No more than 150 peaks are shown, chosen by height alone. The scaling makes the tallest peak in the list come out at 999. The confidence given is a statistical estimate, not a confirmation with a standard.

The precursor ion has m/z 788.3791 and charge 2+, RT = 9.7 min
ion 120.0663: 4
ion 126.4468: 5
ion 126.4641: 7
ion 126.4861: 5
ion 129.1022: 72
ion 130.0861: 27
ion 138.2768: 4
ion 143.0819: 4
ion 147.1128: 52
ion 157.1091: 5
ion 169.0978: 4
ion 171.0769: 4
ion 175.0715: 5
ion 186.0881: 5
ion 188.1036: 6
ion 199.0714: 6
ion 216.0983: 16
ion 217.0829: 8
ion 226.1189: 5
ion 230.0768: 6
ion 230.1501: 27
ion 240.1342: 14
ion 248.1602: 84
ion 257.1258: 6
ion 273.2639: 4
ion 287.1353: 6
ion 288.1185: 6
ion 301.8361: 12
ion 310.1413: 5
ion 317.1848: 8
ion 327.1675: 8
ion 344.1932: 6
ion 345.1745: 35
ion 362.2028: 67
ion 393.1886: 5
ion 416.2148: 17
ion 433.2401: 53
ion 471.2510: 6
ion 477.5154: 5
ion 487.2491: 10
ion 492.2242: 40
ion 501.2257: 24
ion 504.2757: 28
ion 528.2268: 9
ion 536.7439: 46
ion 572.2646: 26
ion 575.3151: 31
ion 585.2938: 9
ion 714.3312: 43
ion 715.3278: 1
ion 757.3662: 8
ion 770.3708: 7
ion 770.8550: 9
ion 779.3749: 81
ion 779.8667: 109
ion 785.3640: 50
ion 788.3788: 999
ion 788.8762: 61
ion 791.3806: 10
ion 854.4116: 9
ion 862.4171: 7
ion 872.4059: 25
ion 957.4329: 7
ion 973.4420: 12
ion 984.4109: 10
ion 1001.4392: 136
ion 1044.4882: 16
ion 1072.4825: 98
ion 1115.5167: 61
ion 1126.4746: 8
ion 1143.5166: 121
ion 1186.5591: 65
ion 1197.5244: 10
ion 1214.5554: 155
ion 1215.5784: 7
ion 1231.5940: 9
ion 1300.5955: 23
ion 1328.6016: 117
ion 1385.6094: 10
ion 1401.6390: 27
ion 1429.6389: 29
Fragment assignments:
- y1, 147.1128
- y2, 248.1602
- y3, 362.2028
- y4, 433.2401
- y5, 504.2757
- y6, 575.3151
- y8, 791.3806
- y9, 862.4171
- b3, 471.2510
- b4, 585.2938
- b5, 714.3312
- b6, 785.3640
- b7, 872.4059
- b8, 1001.4392
- b8^2, 501.2257
- b9, 1072.4825
- b9^2, 536.7439
- b10, 1143.5166
- b10^2, 572.2646
- b11, 1214.5554
- b12, 1328.6016
- b13, 1429.6389
- y1-18, 129.1022
- y1-17, 130.0861
- y2-18, 230.1501
- y3-18, 344.1932
- y3-17, 345.1745
- y4-17, 416.2148
- y5-17, 487.2491
- y10-18, 973.4420
- y12-18, 1215.5784
- y13-18, 1401.6390
- b8-17, 984.4109
- b8-18^2, 492.2242
- b9-17^2, 528.2268
- b10-17, 1126.4746
- b11-17, 1197.5244
- a9, 1044.4882
- a10, 1115.5167
- a11, 1186.5591
- a12, 1300.5955
- prec-18^2, 779.3749
- prec-17^2, 779.8667
- prec^2, 788.3788
- AA internal, 143.0819
- AN internal, 186.0881
- NT-28 internal, 188.1036
- SE-18 internal, 199.0714
- NT internal, 216.0983
- SE internal, 217.0829
- AAN internal, 257.1258
- ANT internal, 287.1353
- EAS internal, 288.1185
- prec^2+i, 788.8762
Peptide candidates: {"RWQNEASEAAANTK": "near certain, 99%"}
Mods: none
Formula: C65H102N22O24
Error: -0.1 ppm
Share of listed intensity explained: 94%
Bonds covered: 11 of 13
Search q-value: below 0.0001
Taxon: Sordaria macrospora
Observed mass: 1574.744 Da
Order not shown by the fragments: R1-Q3

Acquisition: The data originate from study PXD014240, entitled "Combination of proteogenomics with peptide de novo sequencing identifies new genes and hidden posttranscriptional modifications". Sample: Sordaria macrospora. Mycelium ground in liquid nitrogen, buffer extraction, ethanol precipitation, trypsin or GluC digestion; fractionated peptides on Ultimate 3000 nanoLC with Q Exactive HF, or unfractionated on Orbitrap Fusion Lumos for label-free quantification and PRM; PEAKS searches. Recorded for this sample: strain: R19027 (wild type); genotype: wild type; genome: PRJNA391581; material: mycelium; time: 7 days; medium: BMM liquid medium; method: trypsin digestion, pH 8. Enzyme: trypsin.